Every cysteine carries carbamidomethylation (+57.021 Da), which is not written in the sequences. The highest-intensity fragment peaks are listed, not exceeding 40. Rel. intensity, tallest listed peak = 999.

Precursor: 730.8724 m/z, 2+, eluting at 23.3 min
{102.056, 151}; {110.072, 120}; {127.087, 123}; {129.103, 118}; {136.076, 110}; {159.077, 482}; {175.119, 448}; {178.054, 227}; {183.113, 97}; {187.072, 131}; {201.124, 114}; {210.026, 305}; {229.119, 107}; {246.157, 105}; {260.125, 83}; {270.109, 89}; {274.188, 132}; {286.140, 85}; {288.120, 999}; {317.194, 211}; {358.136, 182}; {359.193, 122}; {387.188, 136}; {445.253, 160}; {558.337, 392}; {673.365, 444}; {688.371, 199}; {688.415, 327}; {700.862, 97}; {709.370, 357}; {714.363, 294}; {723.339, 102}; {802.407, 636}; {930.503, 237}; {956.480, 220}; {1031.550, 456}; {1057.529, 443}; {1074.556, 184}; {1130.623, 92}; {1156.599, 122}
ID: TGEVTK[Carbamyl]EDLQAAR
P(correct): 75%
Other contenders: none of these, 25%
Peak labels: b3+ (288.120), y7+ (802.407), b2+ (159.077), y1+ (175.119), y6+ (673.365), y9-NH3+ (1057.529), y5+ (558.337), y8-NH3+ (956.480), y3+ (317.194), y9+ (1074.556), y4+ (445.253), immonium E (102.056), b4+ (387.188), int GE (187.072), a4+ (359.193), y10-NH3+ (1156.599), int VT (201.124), int EV (229.119), y2+ (246.157), int VT-H2O (183.113), b3-H2O+ (270.109), int GEV (286.140), a3+ (260.125)

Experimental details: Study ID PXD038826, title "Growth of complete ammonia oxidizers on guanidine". Species of origin: Candidatus Nitrospira inopinata. Cells lysed in urea/thiourea, reduced with DTT, alkylated with iodoacetamide, trypsin digested, desalted on C18 ZipTips; nanoLC-MS on Q Exactive HF, Orbitrap MS 350-1550 m/z at 120,000 resolution. Protease used: trypsin. The instrument was Q Exactive HF, and the fragmentation method was HCD.